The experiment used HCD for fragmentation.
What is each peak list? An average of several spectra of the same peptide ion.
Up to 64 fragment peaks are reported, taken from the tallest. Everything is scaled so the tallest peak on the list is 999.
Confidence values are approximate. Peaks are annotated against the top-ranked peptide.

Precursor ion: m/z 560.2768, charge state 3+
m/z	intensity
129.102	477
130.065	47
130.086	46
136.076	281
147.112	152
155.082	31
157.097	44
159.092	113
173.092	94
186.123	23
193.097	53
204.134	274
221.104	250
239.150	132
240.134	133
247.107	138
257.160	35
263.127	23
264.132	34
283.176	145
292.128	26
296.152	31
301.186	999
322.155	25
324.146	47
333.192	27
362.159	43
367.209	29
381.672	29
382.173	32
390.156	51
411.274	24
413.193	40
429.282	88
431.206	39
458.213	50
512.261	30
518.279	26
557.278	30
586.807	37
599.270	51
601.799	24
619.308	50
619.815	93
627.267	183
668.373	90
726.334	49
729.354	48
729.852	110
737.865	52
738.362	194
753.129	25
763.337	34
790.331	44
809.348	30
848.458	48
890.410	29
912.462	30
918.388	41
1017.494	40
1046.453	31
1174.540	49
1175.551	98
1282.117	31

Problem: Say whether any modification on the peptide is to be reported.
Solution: Yes, the peptide has carbamidomethylation on M4.

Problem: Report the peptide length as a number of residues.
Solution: Number of residues: 13.

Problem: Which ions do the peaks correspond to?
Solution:
m/z 147.112: y1
m/z 204.134: y2
m/z 301.186: y3
m/z 429.282: y4
m/z 848.458: y7
m/z 157.097: b2
m/z 130.086: y1-NH3
m/z 186.123: y2-H2O
m/z 283.176: y3-H2O
m/z 411.274: y4-H2O
m/z 668.373: y6-NH3
m/z 627.267: b5-H2O
m/z 129.102: a2
m/z 155.082: int(PG)
m/z 257.160: int(QK)
m/z 264.132: int(YQ-CO)
m/z 292.128: int(YQ)
m/z 296.152: int(HW-CO)
m/z 324.146: int(HW)
m/z 136.076: immonium Y
m/z 159.092: immonium W

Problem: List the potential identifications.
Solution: VGYM(cam)HWYQQKPGK
Certainty: 90%
Competing matches: VGYMH(cam)WYQQKPGK - 10%

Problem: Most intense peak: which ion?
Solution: The ion y3 accounts for m/z 301.186: the last 3 residues (PGK), charge 1+.

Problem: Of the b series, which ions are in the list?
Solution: b2.

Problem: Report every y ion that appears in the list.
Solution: y1, y2, y3, y4 and y7.